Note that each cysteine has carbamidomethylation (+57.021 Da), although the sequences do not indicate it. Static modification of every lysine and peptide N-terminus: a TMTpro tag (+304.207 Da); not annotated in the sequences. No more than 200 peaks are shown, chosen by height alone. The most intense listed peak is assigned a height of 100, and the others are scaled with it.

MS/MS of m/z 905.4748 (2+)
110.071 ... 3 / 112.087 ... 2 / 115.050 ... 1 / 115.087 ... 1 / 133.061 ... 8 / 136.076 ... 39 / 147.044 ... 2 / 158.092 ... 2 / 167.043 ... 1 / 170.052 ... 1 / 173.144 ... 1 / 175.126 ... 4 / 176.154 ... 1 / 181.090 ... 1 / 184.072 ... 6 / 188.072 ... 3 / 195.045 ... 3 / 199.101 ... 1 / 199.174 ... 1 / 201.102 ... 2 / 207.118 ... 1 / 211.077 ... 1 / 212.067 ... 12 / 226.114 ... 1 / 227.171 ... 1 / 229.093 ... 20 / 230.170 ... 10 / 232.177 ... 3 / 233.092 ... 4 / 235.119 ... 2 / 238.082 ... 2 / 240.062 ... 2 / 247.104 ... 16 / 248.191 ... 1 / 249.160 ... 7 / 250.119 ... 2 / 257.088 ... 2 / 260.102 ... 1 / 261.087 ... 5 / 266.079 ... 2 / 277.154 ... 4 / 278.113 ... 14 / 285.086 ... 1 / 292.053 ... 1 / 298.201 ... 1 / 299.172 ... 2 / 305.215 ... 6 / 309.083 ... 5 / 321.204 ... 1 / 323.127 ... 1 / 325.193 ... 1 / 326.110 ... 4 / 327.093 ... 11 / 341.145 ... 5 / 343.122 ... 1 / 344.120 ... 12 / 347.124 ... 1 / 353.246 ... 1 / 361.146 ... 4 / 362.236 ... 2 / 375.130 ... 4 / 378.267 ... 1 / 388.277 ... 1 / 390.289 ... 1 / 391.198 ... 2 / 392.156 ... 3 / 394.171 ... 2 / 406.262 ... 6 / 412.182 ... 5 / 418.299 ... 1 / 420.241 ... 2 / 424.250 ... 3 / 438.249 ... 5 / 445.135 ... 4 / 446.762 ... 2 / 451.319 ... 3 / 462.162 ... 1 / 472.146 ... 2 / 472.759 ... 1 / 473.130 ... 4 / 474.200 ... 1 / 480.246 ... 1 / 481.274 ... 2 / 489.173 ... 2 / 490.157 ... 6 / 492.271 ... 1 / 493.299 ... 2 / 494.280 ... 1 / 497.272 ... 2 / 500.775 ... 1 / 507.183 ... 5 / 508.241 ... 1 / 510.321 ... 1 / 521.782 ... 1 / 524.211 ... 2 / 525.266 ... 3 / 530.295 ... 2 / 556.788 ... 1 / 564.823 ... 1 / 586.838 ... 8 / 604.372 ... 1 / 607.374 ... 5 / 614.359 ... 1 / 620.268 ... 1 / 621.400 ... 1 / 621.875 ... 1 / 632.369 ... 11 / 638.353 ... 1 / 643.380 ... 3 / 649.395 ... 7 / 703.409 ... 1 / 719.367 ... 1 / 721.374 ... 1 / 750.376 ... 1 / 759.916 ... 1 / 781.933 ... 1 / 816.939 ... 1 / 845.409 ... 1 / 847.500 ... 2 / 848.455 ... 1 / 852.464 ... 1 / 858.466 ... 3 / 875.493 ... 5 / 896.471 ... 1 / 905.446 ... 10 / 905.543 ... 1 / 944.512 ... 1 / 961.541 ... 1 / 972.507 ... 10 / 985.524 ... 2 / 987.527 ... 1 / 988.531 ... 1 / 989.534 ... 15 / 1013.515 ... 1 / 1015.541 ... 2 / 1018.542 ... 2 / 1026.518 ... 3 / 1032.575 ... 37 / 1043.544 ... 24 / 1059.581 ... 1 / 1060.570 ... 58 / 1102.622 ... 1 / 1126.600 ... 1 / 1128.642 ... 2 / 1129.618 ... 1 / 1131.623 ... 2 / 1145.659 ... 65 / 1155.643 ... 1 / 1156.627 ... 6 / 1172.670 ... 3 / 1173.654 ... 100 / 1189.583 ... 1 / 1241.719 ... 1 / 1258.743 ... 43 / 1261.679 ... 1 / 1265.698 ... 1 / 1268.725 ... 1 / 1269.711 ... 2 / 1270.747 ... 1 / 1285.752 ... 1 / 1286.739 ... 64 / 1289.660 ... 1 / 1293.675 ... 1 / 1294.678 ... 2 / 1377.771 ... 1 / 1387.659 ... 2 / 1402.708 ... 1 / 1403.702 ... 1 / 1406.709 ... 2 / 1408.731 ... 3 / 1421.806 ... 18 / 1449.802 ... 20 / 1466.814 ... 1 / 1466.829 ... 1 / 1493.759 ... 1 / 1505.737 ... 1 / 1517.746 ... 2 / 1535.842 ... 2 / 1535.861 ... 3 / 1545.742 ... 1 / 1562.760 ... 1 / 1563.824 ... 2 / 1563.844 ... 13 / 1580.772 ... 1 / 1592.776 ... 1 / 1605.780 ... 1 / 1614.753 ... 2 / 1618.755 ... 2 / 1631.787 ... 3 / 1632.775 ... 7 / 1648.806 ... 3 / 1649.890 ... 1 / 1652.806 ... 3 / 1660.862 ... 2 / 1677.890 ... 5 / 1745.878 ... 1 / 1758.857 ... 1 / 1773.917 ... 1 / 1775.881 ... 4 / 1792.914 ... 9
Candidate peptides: {"TSRPENAIIYNNN": "high, 99%"}
Molecular formula: C71[13C]7H125N21[15N]2O26; Precursor mass error: +0.5 ppm; Bond coverage: 11 of 12; Protein: Transketolase (TKT, P29401); Protein's organism: Homo sapiens; Neutral mass: 1808.935 Da; Residues whose order the peaks leave open: P4-E5
Annotation: 1173.654 b8; 1145.659 a8; 1286.739 b9; 1060.570 b7; 1258.743 a9; 136.076 immonium Y; 1032.575 a7; 1043.544 b7-NH3; 1449.802 b10; 229.093 y2-H2O; 1421.806 a10; 247.104 y2; 989.534 b6; 278.113 int. YN; 1563.844 b11; 344.120 y3-NH3; 632.369 b3-NH3; 972.507 b6-NH3; 649.395 b3; 249.160 int. IY-CO; 406.262 b1; 1156.627 b8-NH3; 305.215 cleaved tag; 341.145 int. PEN; 412.182 int. PENA; 507.183 y4-NH3; 875.493 b5; 1677.890 b12; 277.154 int. IY; 361.146 y3; 525.266 int. PENAI; 392.156 int. YNN; 858.466 b5-NH3; 1269.711 b9-NH3; 112.087 immonium R-NH3; 524.211 y4; 1535.842 a11; 1660.862 b12-NH3; 493.299 b2; 847.500 a5; 299.172 int. NAI; 391.198 int. IYN; 250.119 int. YN-CO; 1387.659 y12-NH3; 1155.643 b8-H2O; 620.268 y5-NH3; 378.267 a1; 621.400 a3; 1649.890 a12; 638.353 int. PENAII; 1268.725 b9-H2O; 896.471 parent-H2O++; 521.782 b7-H2O++; 750.376 y6; 961.541 a6; 115.050 y1-H2O

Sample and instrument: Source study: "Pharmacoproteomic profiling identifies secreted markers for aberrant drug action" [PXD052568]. The sample was obtained from Homo sapiens. The sample: strain: HepaRG. Enzymatic digestion was performed using trypsin.